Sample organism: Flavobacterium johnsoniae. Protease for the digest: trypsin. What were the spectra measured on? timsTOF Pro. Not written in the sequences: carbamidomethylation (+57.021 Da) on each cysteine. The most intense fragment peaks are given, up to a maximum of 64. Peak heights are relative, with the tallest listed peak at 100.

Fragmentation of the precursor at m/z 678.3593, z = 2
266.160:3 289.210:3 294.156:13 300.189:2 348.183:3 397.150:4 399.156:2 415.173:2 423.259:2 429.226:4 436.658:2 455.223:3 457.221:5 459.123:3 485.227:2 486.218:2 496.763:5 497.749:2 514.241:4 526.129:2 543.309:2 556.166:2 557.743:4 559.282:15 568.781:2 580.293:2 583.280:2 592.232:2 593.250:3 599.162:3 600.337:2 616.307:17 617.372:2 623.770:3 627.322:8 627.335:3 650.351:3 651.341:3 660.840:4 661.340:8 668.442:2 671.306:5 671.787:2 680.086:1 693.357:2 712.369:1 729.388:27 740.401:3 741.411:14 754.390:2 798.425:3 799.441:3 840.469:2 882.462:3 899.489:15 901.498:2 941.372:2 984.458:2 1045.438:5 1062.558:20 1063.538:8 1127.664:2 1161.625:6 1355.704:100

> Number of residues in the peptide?
14 amino acid residues.

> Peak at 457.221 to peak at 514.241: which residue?
Between the peaks lies a gap of 57.020, matching glycine (G), for which the residue mass is 57.021.

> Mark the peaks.
precursor 1355.704 | y8 729.388 | y11 1062.558 | y7 616.307 | y6 559.282 | y10 899.489 | b3 294.156 | b6 627.322 | y12 1161.625 | b4 457.221 | a4 429.226 | b5 514.241 | a3 266.160 | b7 740.401 | y4 348.183 | y10-NH3 882.462 | y8-NH3 712.369

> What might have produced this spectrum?
GHVYGILGPNGSGK 99%

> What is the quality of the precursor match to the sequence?
+3.5 ppm, based on a calculated m/z of 678.3570.

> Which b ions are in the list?
b3, b4, b5, b6 and b7.

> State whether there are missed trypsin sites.
Count: 0.